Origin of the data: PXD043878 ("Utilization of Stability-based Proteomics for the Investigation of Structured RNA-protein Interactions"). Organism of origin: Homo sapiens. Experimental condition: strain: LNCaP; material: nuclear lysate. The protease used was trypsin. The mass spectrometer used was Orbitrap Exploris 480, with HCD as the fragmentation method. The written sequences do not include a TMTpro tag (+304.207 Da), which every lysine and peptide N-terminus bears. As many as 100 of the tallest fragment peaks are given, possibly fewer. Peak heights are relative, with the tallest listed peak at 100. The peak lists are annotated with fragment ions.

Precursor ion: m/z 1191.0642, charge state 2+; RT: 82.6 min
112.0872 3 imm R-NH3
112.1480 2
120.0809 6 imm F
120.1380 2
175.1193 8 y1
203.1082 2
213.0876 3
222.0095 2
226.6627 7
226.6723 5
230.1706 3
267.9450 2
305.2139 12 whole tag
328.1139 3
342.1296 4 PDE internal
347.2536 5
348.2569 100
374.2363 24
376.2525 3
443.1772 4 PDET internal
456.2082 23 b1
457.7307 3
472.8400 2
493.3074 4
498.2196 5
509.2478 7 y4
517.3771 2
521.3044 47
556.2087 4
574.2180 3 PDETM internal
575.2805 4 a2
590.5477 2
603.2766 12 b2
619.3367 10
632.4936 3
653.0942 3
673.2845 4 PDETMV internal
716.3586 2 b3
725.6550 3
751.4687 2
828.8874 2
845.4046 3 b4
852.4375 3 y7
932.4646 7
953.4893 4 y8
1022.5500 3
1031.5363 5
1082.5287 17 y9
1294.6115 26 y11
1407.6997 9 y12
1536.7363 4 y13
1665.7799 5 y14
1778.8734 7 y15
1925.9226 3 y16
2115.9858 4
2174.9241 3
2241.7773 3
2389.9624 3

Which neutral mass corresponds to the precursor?
It is 2380.114 Da, since (m/z − 1.00728) × 2 gives that value.

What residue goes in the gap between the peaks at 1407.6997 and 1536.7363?
The spacing comes out at 129.0366. That corresponds to glutamate (E), residue mass 129.0426.

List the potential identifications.
C(+47.98)FIEEIPDETMVIGNYR [very likely]

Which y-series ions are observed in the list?
y1, y4, y7, y8, y9, y11, y12, y13, y14, y15 and y16.

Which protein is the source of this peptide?
Transmembrane emp24 domain-containing protein 4 (TMED4, Q7Z7H5), residues 41 to 57; the same sequence is also encoded elsewhere (other genes: 1).

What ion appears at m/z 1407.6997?
m/z 1407.6997 is identified as y12, representing the last 12 residues (IPDETMVIGNYR), charge 1+.

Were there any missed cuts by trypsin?
Missed sites: 0.